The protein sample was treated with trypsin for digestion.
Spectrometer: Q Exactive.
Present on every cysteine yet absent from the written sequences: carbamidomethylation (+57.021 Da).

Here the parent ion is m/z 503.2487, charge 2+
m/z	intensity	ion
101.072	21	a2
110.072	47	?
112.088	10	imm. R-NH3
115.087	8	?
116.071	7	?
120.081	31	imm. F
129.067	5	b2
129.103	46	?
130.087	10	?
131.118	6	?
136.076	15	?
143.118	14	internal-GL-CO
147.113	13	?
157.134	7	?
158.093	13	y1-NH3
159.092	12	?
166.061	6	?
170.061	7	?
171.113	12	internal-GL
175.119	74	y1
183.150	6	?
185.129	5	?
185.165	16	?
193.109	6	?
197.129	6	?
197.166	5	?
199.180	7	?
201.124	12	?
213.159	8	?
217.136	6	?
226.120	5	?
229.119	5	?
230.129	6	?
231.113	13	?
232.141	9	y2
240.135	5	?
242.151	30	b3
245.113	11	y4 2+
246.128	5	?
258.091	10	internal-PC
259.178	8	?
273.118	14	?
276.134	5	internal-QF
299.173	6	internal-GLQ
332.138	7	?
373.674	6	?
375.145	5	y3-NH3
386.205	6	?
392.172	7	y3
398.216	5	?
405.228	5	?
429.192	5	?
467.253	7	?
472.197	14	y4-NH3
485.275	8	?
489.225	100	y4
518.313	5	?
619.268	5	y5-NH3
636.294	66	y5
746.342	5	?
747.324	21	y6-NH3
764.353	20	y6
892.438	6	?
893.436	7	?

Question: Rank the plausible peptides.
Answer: AGLQFPCGR
Confidence in the match: 99%
Alternative assignments: none in contention

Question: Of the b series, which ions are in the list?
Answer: b2 and b3.

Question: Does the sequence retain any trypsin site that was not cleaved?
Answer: Missed cleavages: none.

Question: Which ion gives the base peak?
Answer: The peak at m/z 489.225 is y4: the last 4 residues (PCGR), charge 1+.